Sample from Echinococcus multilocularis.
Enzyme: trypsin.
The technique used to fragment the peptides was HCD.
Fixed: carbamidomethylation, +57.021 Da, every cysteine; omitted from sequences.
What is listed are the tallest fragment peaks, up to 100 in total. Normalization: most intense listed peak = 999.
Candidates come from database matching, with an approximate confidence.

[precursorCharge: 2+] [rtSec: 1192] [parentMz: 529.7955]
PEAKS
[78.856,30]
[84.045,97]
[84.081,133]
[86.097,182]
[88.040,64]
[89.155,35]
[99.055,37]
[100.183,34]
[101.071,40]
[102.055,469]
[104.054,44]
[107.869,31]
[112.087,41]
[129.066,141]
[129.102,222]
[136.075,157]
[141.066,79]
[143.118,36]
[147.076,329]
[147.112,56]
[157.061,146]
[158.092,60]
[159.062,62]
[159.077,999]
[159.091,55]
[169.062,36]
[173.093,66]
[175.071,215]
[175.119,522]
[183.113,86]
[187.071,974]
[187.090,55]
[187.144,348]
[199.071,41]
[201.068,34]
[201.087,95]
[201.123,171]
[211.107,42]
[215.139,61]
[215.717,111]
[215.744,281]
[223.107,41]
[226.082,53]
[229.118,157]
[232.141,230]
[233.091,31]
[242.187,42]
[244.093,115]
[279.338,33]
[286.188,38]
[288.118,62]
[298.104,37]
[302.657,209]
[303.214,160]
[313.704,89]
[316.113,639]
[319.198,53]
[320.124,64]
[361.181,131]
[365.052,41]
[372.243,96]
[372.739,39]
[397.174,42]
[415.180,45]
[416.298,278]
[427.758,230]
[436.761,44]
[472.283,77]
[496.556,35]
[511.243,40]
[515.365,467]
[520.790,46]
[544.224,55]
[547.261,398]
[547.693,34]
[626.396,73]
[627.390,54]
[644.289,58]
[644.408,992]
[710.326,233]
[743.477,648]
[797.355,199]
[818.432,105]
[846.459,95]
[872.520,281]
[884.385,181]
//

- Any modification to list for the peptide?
  No modification to report.

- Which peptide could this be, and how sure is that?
  DAEVEVLKR, probability 0.99

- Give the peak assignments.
  175.119 (y1); 303.214 (y2); 416.298 (y3); 515.365 (y4); 644.408 (y5); 743.477 (y6); 372.243 (y6²⁺); 872.520 (y7); 436.761 (y7²⁺); 472.283 (y8²⁺); 187.071 (b2); 316.113 (b3); 415.180 (b4); 544.224 (b5); 158.092 (y1-NH3); 286.188 (y2-NH3); 626.396 (y5-H2O); 313.704 (y5-H2O²⁺); 427.758 (y7-H2O²⁺); 169.062 (b2-H2O); 298.104 (b3-H2O); 397.174 (b4-H2O); 88.040 (a1); 159.077 (a2); 288.118 (a3); 520.790 (p-H2O²⁺); 173.093 (int(AE-CO)); 201.087 (int(AE)); 201.123 (int(EV-CO)); 211.107 (int(EV-H2O)); 229.118 (int(EV)); 242.187 (int(LK)); 84.045 (immonium E-H2O); 84.081 (immonium K-NH3); 86.097 (immonium L/I); 102.055 (immonium E); 112.087 (immonium R-NH3)

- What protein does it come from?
  FERM domain containing protein 3 (EmuJ_000890800, A0A068YG04), residues 232 to 240.